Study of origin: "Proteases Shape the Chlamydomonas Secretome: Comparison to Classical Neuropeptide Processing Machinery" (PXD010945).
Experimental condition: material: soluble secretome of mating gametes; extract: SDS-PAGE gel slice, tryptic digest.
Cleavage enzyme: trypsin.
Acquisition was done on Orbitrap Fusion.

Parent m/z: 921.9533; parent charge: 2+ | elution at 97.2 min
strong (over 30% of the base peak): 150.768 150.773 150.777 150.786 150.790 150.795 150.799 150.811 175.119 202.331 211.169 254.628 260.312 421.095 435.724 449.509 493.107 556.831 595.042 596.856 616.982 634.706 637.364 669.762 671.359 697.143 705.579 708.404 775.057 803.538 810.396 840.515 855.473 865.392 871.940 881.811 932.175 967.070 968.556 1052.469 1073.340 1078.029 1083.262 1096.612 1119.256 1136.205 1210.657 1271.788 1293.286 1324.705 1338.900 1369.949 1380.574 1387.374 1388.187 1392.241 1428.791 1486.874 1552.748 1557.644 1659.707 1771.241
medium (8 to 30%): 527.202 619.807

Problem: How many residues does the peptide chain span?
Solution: 16 residues in total.

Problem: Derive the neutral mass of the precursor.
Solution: The calculation (m/z − 1.00728) × 2 returns 1841.892 Da.

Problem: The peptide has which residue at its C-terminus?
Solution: That is arginine (R).

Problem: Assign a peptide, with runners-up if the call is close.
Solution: SDQSTNNQLFASYVLR (secure, 99%)

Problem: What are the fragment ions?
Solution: 175.119 [y1]; 637.364 [y5]; 708.404 [y6]; 855.473 [y7]; 968.556 [y8]; 1096.612 [y9]; 1210.657 [y10]; 1324.705 [y11]

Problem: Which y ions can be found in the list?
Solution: y1, y5, y6, y7, y8, y9, y10 and y11.

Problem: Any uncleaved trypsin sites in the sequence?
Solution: No, none.

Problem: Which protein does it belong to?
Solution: 4-hydroxyphenylpyruvate dioxygenase (CHLRE_09g398993v5, A0A2K3DET7), residues 67 to 82 (other genes whose proteins hold it: 1).

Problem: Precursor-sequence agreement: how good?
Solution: Using the theoretical m/z of 921.9527, one obtains an error of +0.7 ppm.